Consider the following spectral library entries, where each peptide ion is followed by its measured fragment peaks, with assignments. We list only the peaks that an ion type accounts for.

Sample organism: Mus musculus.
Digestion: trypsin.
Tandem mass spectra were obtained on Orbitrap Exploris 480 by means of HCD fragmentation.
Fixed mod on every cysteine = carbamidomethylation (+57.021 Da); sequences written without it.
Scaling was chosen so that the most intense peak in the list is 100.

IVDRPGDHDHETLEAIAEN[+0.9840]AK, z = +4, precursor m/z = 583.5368
533.2562 100 <y5> | 129.1021 73 <y1-H2O> | 843.3985 64 <b15^2> | 807.8812 64 <b14^2> | 677.8101 55 <b12-H2O^2> | 218.1503 54 <y2> | 686.8165 53 <b12^2> | 147.1126 35 <y1> | 636.2909 34 <b11^2> | 333.1772 31 <y3>
646.3443 31 <y6> | 743.3574 29 <b13^2> | 110.0714 27 <imm(H)> | 717.3790 26 <y7> | 734.3552 21 <b13-H2O^2> | 462.2202 21 <y4> | 185.1649 19 <a2> | 798.8716 17 <b14-H2O^2> | 458.2126 15 <b12^3> | 130.0863 14 <y1-NH3>
1005.4828 13 <b9> | 538.9218 12 <b14^3>
Probability: 99%

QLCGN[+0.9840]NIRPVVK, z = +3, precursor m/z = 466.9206
499.2939 100 <y9^2> | 147.1130 91 <y1> | 579.3090 84 <y10^2> | 129.1024 79 <y1-H2O> | 460.9191 76 <precursor-H2O^3> | 133.0431 71 <imm(C(cam))> | 568.2883 61 <b10-H2O^2> | 130.0863 59 <y1-NH3> | 617.8213 36 <b11-H2O^2> | 386.5425 33 <y10^3>
214.1555 32 <a2> | 470.7866 25 <y8^2> | 413.2717 25 <y7^2> | 570.7930 21 <y10-NH3^2> | 225.1240 19 <b2-NH3> | 246.1833 19 <y2> | 442.3036 13 <y4> | 242.1497 12 <b2> | 385.1542 10 <b3-NH3> | 825.5201 10 <y7>
470.2292 10 <b8-H2O^2> | 224.1400 9 <b2-H2O> | 940.5679 8 <y8> | 598.4047 8 <y5> | 635.8523 8 <y11^2> | 997.5676 8 <y9> | 711.4933 7 <y6> | 556.2133 7 <b5-H2O>
Probability: 90%

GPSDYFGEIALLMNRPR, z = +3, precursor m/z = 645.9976
891.4550 100 <y15^2> | 708.8926 90 <y12^2> | 790.4247 68 <y13^2> | 635.3593 65 <y11^2> | 127.0866 52 <a2> | 847.9374 50 <y14^2> | 155.0816 31 <b2> | 136.0757 27 <imm(Y)> | 120.0809 16 <imm(F)> | 357.1399 13 <b4>
626.9874 12 <y16^3> | 882.4534 10 <y15-H2O^2> | 242.1137 9 <b3> | 339.1308 7 <b4-H2O> | 606.8527 6 <y10^2> | 492.2078 6 <a5> | 300.1180 5 <int PSD> | 485.7850 5 <y8^2> | 272.1718 5 <y2> | 640.3280 5 <precursor-H2O^3+i>
953.5394 5 <y8-NH3> | 224.1033 4 <b3-H2O> | 656.3290 4 <y5-NH3> | 639.9941 4 <precursor-H2O^3> | 502.1972 4 <b5-H2O> | 282.1085 4 <int PSD-H2O> | 348.1208 3 <int SDY-H2O> | 175.1199 3 <y1> | 157.0968 3 <int PS-CO> | 839.4205 3 <y14-NH3^2>
185.0925 3 <int PS> | 769.4174 3 <y6-NH3> | 786.4361 2 <y6> | 520.2004 2 <b5> | 899.5255 2 <y7> | 700.3784 2 <y12-NH3^2> | 1252.6842 2 <y11-NH3> | 781.9103 2 <y13-NH3^2> | 366.1292 2 <int SDY>
Probability: 99%

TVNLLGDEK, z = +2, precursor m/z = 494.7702
173.1285 100 <a2> | 788.4154 71 <y7> | 201.1234 24 <b2> | 561.2890 22 <y5> | 129.1023 19 <y1-H2O> | 448.2032 18 <y4> | 674.3718 13 <y6> | 147.1127 12 <y1> | 315.1658 11 <b3> | 199.1810 10 <int LL-CO>
276.1554 10 <y2> | 771.3876 8 <y7-NH3> | 200.1399 7 <int NL-CO> | 258.1447 6 <y2-H2O> | 228.1333 6 <int NL> | 143.1174 5 <int LG-CO> | 130.0857 5 <y1-NH3> | 227.1758 5 <int LL> | 171.1135 4 <int LG> | 245.0764 4 <int DE>
391.1832 3 <y3> | 341.2194 3 <int NLL> | 415.1843 3 <int LGDE> | 887.4820 2 <y8> | 183.1128 2 <b2-H2O> | 286.1421 2 <int LGD> | 543.2820 2 <y5-H2O>
Probability: 99%